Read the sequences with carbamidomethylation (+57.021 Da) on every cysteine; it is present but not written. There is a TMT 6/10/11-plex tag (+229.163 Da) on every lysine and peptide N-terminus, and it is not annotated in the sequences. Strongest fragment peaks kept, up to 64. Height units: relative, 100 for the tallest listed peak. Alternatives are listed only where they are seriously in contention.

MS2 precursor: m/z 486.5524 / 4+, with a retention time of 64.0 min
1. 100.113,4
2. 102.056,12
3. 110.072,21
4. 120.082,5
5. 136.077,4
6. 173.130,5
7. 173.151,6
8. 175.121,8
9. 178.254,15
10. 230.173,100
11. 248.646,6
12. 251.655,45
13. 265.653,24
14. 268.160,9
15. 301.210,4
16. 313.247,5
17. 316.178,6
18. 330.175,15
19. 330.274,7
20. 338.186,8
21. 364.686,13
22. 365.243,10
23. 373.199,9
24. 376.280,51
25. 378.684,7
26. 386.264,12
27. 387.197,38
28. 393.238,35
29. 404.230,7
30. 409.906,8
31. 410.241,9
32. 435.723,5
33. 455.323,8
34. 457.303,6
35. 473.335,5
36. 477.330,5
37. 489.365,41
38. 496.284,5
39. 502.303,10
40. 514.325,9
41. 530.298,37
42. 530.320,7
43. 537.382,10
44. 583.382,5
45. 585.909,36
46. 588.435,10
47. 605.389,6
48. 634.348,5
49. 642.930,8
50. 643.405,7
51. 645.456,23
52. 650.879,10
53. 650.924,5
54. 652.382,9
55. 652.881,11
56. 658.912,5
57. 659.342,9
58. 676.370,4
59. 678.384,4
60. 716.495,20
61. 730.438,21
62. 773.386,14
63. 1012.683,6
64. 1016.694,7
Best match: YHENPKAGVLK
Probability correct: 0.99
Modified residues: only the fixed ones
Matched intensity: 65%
Backbone bonds with an ion: 10 of 10
Protein: Sulfite reductase, dissimilatory-type beta subunit (Dhaf_0253, B8G0Q2)
Position in protein: 28-38
Species: Desulfitobacterium hafniense
Observed mass: 1942.180 Da
Assigned peaks: 230.173 = tag ion, 376.280 = y1, 489.365 = y2, 387.197 = b4 2+, 530.298 = b2, 585.909 = y7 2+, 393.238 = b1, 265.653 = b2 2+, 645.456 = y4, 110.072 = H immonium, 716.495 = y5, 330.175 = b3 2+, 773.386 = b4, 102.056 = E immonium, 365.243 = a1, 537.382 = y6 2+, 502.303 = a2, 588.435 = y3, 659.342 = b3, 410.241 = b6 3+ 13C, 409.906 = b6 3+, 455.323 = internal-PK, 642.930 = y8 2+, 378.684 = b4-NH3 2+, 583.382 = internal-PKAG, 435.723 = b5 2+, 678.384 = b8 2+, 136.077 = Y immonium

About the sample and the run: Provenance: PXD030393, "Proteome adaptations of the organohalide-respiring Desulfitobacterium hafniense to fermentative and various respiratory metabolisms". The sample was obtained from Desulfitobacterium hafniense DCB-2. Experimental condition: strain: DCB-2; material: cells; extract: OFF-Gel peptide fraction; fraction: 11. The peptides come from proteins digested with trypsin. These are HCD spectra acquired on Orbitrap Fusion Lumos.